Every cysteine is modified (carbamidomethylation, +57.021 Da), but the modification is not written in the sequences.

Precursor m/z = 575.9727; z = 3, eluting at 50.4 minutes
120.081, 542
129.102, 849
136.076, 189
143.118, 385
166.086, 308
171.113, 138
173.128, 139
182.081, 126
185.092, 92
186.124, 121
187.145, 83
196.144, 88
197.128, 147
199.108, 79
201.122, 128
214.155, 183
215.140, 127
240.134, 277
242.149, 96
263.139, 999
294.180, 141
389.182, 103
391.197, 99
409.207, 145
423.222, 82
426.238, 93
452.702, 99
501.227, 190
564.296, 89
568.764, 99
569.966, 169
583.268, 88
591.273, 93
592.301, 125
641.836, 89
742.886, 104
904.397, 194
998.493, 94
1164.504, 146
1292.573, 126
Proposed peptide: QLTTVGKFEEAVEKF
Conf.: very strong, 99%
Modifications: none; Calculated monoisotopic mass: 1724.8985 Da; Error: -1.3 ppm; Source protein: Coatomer subunit alpha (COPA, P53621); Observed mass: 1724.896 Da; Order taken from the database: Q1-L2, G6-V12
Annotated peaks: 120.081 imm(F) | 166.086 y1 | 214.155 a2 | 242.149 b2 | 294.180 y2 | 423.222 y3 | 426.238 b4-18 | 569.966 precursor-18^3 | 592.301 y10^2 | 641.836 y11^2 | 742.886 y13^2

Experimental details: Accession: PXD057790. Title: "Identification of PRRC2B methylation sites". This one is from Homo sapiens. Sample conditions: strain: HEK 293T; extract: chymotrypsin digest. Peptides were produced with chymotrypsin as the protease. Spectra from Q Exactive, fragmentation method HCD.